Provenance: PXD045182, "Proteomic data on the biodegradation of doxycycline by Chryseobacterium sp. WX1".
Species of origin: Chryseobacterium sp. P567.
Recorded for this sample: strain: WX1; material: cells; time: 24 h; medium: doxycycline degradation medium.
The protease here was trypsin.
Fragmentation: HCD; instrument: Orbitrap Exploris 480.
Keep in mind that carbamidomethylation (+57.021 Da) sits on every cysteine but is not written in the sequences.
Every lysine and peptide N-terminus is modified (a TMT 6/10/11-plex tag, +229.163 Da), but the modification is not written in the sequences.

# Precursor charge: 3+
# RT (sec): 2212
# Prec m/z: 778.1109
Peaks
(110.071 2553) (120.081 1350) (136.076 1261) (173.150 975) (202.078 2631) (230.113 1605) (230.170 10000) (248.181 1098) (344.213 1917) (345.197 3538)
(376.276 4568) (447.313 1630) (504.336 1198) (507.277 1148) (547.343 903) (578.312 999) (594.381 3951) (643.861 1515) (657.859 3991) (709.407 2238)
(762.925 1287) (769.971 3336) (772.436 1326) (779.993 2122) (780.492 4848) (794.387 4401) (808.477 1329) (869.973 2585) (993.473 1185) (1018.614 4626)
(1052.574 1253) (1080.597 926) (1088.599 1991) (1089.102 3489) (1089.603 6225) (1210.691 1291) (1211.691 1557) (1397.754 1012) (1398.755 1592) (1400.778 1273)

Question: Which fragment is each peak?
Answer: 120.081 -> imm F, 136.076 -> imm Y, 230.170 -> intact tag, 344.213 -> b1, 376.276 -> y1, 447.313 -> y2, 507.277 -> b2, 578.312 -> b3, 594.381 -> y3, 657.859 -> b7^2, 709.407 -> y4, 762.925 -> b9^2, 769.971 -> y9^2, 772.436 -> precursor-17^3, 794.387 -> b5, 808.477 -> y5, 869.973 -> b11^2, 1018.614 -> y7

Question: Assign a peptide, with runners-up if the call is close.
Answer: NYATDYKPLVDFAK (confident)

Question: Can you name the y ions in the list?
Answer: y1, y2, y3, y4, y5, y7 and y9.